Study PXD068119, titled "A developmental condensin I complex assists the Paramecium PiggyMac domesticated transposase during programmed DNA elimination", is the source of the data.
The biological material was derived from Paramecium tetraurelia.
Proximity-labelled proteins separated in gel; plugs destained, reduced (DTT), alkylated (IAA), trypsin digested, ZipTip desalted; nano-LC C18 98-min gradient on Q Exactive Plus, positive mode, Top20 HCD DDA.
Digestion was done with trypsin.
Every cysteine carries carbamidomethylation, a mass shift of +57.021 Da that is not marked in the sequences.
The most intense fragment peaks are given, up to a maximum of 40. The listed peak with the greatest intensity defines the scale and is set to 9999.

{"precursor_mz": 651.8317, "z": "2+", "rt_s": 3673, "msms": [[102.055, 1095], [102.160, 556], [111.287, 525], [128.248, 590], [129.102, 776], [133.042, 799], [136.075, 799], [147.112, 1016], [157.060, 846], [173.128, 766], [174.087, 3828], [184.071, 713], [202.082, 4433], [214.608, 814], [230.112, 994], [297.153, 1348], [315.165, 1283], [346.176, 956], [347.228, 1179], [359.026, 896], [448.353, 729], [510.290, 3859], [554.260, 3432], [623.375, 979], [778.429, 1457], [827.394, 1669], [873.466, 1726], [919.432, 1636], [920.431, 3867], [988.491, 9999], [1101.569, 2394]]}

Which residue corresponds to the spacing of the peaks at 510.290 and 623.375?
The spacing comes out at 113.085. That corresponds to leucine or isoleucine (L/I), residue mass 113.084.

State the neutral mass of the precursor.
1301.649 Da, found by subtracting 1.00728 from the m/z and multiplying the difference by 2.

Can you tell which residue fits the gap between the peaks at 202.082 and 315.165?
Measured gap 113.083 versus residue mass 113.084: a match to leucine or isoleucine (L/I).

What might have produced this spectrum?
NSLDSYIYSIK - 99%

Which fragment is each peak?
129.102  y1-H2O
136.075  imm(Y)
147.112  y1
174.087  a2
184.071  b2-H2O
202.082  b2
297.153  b3-H2O
315.165  b3
347.228  y3
510.290  y4
623.375  y5
873.466  y7
988.491  y8
1101.569  y9